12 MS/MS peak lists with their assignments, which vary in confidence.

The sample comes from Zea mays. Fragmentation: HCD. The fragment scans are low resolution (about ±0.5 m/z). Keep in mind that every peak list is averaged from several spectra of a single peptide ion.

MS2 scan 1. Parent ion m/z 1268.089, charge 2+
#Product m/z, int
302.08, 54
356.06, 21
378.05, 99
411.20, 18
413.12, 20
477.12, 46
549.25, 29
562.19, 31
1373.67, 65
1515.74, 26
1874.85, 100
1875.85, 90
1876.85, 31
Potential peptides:
- MDMVAIPDFAAGAMENYGLVTYR (tentative)
Peak assignments: 1874.85 = y17; 378.05 = b3; 1875.85 = y17 isotope; 1373.67 = y12; 477.12 = b4; 1515.74 = y14

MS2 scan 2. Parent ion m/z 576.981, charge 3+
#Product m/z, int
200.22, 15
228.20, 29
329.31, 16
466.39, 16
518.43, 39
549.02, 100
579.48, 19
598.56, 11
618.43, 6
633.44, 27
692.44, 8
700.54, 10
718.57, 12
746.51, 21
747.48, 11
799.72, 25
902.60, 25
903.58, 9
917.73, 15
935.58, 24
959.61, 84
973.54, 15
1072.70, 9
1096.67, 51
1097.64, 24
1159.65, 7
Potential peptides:
- LYSIGVHGGVIDLSGNK (good)
Modified residues: none
Explained intensity: 64%
Cleavages seen: 5 of 16
Peak assignments: 549.02 = y11++ or b11++; 959.61 = y10; 1096.67 = y11 or b11; 518.43 = y5; 633.44 = y6 or b6; 902.60 = y9; 799.72 = y16-H2O++; 746.51 = y7; 598.56 = y12++; 747.48 = y7 isotope; 903.58 = y9 isotope

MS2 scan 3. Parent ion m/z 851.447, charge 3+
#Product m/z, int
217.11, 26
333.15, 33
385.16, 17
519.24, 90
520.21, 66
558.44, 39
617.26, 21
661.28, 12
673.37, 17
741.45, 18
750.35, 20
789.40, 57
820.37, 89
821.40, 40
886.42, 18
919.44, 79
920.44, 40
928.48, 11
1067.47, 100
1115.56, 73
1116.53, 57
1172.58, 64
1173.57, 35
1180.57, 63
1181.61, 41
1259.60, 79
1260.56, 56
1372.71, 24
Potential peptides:
- PFFQGLVDYIISGPVVAMVWEGK (firm)
Modified residues: none
Explained intensity: 87%
Cleavages seen: 10 of 22
Peak assignments: 1067.47 = b9; 519.24 = y4; 820.37 = y7; 919.44 = y8; 1259.60 = y12; 1115.56 = y10; 1172.58 = y11; 1180.57 = b10; 789.40 = b7; 1116.53 = y10 isotope; 1260.56 = y12 isotope; 1181.61 = b10 isotope; 821.40 = y7 isotope; 920.44 = y8 isotope; 558.44 = y10++; 1173.57 = y11 isotope; 333.15 = y3; 217.11 = a2; 1372.71 = y13; 886.42 = b8-H2O; 673.37 = b6-NH3

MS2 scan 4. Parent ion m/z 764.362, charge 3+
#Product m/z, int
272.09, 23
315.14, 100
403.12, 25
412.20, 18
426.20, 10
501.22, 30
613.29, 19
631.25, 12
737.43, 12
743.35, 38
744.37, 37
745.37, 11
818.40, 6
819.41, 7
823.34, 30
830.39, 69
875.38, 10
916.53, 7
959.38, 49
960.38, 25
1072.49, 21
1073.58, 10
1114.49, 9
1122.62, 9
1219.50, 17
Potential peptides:
- MGITPIMMSAGELESGNAGEPAK (good)
Modified residues: none
Explained intensity: 70%
Cleavages seen: 9 of 22
Peak assignments: 315.14 = y3; 830.39 = y9; 959.38 = y10; 743.35 = y8; 501.22 = y5; 403.12 = b4; 960.38 = y10 isotope; 1072.49 = y11; 613.29 = b6; 1219.50 = b12; 875.38 = b8; 426.20 = y4-H2O; 1073.58 = y11 isotope

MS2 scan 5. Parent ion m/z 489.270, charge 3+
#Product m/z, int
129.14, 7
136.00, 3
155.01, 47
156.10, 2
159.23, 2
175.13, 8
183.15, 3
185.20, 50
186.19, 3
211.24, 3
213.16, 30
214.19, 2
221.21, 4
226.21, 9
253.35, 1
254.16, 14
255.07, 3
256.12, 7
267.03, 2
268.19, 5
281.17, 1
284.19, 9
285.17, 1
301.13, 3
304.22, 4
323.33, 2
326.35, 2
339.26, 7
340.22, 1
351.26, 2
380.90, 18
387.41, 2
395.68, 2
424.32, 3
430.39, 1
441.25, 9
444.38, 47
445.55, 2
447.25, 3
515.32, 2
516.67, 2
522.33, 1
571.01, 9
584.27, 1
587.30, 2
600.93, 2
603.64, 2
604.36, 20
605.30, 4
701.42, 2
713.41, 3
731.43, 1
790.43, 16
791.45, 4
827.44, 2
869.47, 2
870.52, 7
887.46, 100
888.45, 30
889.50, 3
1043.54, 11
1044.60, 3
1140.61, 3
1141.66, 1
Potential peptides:
- LVLPGVPWYHER (firm)
Modified residues: none
Explained intensity: 70%
Cleavages seen: 9 of 11
Peak assignments: 887.46 = y6; 185.20 = a2; 444.38 = y6++; 888.45 = y6 isotope; 213.16 = b2; 604.36 = y4; 380.90 = y9+++; 790.43 = y5; 1043.54 = y8; 571.01 = y9++; 441.25 = y3; 175.13 = y1; 870.52 = y6-NH3; 605.30 = y4 isotope; 304.22 = y2; 221.21 = y3++; 791.45 = y5 isotope; 136.00 = Imm-Y; 1044.60 = y8 isotope; 424.32 = y3-NH3; 1140.61 = y9; 395.68 = y5++; 587.30 = y4-NH3; 1141.66 = y9 isotope

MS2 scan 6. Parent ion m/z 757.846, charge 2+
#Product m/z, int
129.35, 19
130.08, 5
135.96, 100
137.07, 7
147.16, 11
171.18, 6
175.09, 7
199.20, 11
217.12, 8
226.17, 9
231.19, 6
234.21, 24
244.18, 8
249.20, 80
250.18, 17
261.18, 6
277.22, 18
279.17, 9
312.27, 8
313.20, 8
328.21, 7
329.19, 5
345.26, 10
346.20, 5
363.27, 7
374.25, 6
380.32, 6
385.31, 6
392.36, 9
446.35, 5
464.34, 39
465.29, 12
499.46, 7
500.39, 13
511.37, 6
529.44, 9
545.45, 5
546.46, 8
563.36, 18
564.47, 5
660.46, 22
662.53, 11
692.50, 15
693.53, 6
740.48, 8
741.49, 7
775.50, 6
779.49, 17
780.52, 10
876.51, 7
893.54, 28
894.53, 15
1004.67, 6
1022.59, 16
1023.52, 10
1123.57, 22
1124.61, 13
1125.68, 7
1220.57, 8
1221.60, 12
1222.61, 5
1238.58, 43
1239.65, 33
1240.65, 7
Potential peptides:
- LYDTENSEVTESK (firm)
Modified residues: none
Explained intensity: 69%
Cleavages seen: 11 of 12
Peak assignments: 135.96 = Imm-Y; 249.20 = a2; 1238.58 = y11; 464.34 = y4; 1239.65 = y11 isotope; 893.54 = y8; 234.21 = y2; 1123.57 = y10; 563.36 = y5; 277.22 = b2; 779.49 = y7; 1022.59 = y9; 692.50 = y6; 894.53 = y8 isotope; 1124.61 = y10 isotope; 1221.60 = y11-NH3; 147.16 = y1; 1023.52 = y9 isotope; 345.26 = y3-H2O; 780.52 = y7 isotope; 392.36 = b3; 1220.57 = y11-H2O; 217.12 = y2-NH3; 876.51 = y8-NH3; 363.27 = y3; 693.53 = y6 isotope; 374.25 = b3-H2O; 446.35 = y4-H2O; 545.45 = y5-H2O; 564.47 = y5 isotope; 1222.61 = y11-NH3 isotope; 130.08 = y1-NH3

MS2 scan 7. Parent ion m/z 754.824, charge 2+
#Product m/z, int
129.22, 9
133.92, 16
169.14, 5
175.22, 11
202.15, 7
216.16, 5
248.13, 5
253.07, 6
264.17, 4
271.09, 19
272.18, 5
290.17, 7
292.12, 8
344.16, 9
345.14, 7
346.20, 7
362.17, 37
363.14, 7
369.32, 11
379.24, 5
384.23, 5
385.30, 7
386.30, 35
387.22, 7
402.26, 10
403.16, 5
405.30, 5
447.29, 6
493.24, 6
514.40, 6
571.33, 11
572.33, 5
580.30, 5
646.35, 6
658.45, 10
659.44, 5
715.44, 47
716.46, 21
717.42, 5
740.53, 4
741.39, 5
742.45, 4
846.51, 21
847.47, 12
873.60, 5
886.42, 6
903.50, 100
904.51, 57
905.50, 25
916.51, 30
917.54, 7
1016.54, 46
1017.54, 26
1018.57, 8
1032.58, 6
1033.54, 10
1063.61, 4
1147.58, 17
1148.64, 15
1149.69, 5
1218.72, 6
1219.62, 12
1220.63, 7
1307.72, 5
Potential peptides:
- NSC(cam)MLGMGSGQPNR (firm)
Modified residues: carbamidomethylation on C3
Explained intensity: 65%
Cleavages seen: 11 of 13
Peak assignments: 903.50 = y9; 904.51 = y9 isotope; 715.44 = y7; 1016.54 = y10; 362.17 = b3; 386.30 = y3; 1017.54 = y10 isotope; 846.51 = y8; 716.46 = y7 isotope; 1147.58 = y11; 1148.64 = y11 isotope; 847.47 = y8 isotope; 369.32 = y3-NH3; 175.22 = y1; 571.33 = y5; 658.45 = y6; 344.16 = b3-H2O; 387.22 = y3 isotope; 202.15 = b2; 363.14 = b3 isotope; 514.40 = y4; 886.42 = y9-NH3; 646.35 = b6-NH3; 493.24 = b4; 1307.72 = y12; 572.33 = y5 isotope; 659.44 = y6 isotope

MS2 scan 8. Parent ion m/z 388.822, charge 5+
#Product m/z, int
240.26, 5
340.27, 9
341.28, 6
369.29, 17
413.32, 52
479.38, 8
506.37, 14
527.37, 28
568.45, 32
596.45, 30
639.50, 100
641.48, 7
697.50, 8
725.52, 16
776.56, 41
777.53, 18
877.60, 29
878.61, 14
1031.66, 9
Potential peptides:
- LRSPAAEALGPTHLLHTR (good)
Modified residues: none
Explained intensity: 81%
Cleavages seen: 7 of 17
Peak assignments: 639.50 = y5; 413.32 = y3; 776.56 = y6; 568.45 = a6; 596.45 = b6; 877.60 = y7; 777.53 = y6 isotope; 725.52 = b7; 878.61 = y7 isotope; 1031.66 = y9; 340.27 = b3-NH3; 697.50 = a7

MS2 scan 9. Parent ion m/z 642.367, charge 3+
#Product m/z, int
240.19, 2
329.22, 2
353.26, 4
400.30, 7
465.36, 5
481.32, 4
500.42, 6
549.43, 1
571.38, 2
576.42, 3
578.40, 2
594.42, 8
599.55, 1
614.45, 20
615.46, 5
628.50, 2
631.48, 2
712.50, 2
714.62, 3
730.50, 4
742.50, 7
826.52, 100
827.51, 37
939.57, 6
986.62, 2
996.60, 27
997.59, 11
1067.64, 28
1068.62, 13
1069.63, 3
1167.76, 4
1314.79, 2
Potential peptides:
- QGVLTLFVAGLPDDVKPR (good)
Modified residues: none
Explained intensity: 74%
Cleavages seen: 6 of 17
Peak assignments: 826.52 = y7; 1067.64 = y10; 996.60 = y9; 614.45 = y5; 1068.62 = y10 isotope; 997.59 = y9 isotope; 594.42 = b6-H2O; 742.50 = b7-NH3; 400.30 = y3; 939.57 = y8; 615.46 = y5 isotope; 465.36 = b9++; 986.62 = b10; 712.50 = y6-NH3

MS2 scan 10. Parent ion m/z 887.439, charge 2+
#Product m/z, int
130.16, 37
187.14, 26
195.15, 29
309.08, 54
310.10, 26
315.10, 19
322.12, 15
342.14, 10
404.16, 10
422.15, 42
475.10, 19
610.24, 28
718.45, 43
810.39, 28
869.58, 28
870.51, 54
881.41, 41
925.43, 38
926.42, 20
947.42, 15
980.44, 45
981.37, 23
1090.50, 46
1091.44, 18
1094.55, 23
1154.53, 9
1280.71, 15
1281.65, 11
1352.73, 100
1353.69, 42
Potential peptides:
- NHGIYVWGESWINAK (good)
Modified residues: none
Explained intensity: 51%
Cleavages seen: 5 of 14
Peak assignments: 1352.73 = y11; 870.51 = b7; 309.08 = b3; 1090.50 = y9; 718.45 = y6; 422.15 = b4; 1353.69 = y11 isotope; 130.16 = y1-NH3; 315.10 = y3-NH3; 1091.44 = y9 isotope; 404.16 = b4-H2O

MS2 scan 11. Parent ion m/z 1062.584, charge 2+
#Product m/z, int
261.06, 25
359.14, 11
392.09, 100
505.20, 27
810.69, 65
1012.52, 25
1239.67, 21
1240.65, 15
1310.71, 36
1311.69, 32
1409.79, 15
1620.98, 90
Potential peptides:
- NYNIPLVADIHFAPTVALR (good)
Modified residues: none
Explained intensity: 75%
Cleavages seen: 6 of 18
Peak assignments: 392.09 = b3; 810.69 = y15++; 1310.71 = y12; 1311.69 = y12 isotope; 505.20 = b4; 261.06 = b2-NH3; 1239.67 = y11; 1240.65 = y11 isotope; 1409.79 = y13; 359.14 = y3

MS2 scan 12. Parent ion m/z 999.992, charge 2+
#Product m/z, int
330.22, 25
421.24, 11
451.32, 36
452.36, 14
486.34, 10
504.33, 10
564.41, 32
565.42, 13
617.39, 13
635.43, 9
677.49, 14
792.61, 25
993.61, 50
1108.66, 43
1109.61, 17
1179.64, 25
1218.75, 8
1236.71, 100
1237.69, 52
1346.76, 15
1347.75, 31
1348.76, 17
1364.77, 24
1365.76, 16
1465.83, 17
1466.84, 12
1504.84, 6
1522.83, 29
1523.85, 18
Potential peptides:
- LTDFGTQGADSNN(deam)ILYLR (fair)
- LTDFGTQGADSN(deam)NILYLR (speculative)
These differ only in where the modification sits.
Peak assignments for the leading candidate: 1236.71 = y11; 1237.69 = y11 isotope; 993.61 = y8; 1108.66 = y9; 451.32 = y3; 564.41 = y4; 1347.75 = y12-NH3; 1522.83 = y14; 1179.64 = y10; 330.22 = b3; 792.61 = y6; 1364.77 = y12; 1523.85 = y14 isotope; 1465.83 = y13; 1109.61 = y9 isotope; 1348.76 = y12-NH3 isotope; 1365.76 = y12 isotope; 1346.76 = y12-H2O; 452.36 = y3 isotope; 677.49 = y5; 617.39 = b6-H2O; 565.42 = y4 isotope; 1466.84 = y13 isotope; 635.43 = b6; 1218.75 = y11-H2O; 1504.84 = y14-H2O